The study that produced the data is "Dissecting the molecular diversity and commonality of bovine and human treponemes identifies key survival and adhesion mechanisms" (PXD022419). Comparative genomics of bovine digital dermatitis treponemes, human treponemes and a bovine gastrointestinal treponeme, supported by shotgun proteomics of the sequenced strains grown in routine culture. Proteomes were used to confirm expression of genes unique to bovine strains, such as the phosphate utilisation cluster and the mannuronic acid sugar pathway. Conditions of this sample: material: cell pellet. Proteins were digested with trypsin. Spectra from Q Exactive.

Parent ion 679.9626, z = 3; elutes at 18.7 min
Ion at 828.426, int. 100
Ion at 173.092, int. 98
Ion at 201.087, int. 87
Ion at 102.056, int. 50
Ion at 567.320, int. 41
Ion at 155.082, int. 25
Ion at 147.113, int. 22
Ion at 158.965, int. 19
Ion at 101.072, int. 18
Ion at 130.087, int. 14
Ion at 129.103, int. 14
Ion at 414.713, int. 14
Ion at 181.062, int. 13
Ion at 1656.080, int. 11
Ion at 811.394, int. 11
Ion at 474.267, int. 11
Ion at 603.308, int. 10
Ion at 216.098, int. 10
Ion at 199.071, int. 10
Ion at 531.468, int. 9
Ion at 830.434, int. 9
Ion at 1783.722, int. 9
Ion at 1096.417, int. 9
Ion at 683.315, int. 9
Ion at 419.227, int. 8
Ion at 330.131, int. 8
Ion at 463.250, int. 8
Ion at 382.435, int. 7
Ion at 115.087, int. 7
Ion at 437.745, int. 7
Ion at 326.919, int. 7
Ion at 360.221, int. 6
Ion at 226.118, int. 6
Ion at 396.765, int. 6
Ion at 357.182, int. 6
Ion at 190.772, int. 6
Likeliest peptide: AEESSQSTENM(+15.99)PQENNVK [90%]
Error: +3.3 ppm
Bond coverage: 7 of 17
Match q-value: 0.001
Source protein: Uncharacterized protein (FUT82_14265, A0A0B7GWS4)
Position in protein: 20-37
Observed mass: 2036.866 Da
Cleavage: one end was not made by the enzyme
Order not shown by the fragments: A1-E2, S4-M11, P12-Q13, N16-V17
Assigned peaks:
828.43,y7
173.09,a2
201.09,b2
102.06,E immonium
147.11,y1
101.07,Q immonium
130.09,y1-NH3
129.10,y1-H2O
414.71,y7++
811.39,y7-NH3
474.27,y4
603.31,y5
216.10,SQ internal
330.13,b3
360.22,y3
226.12,PQ internal
357.18,y6-H2O++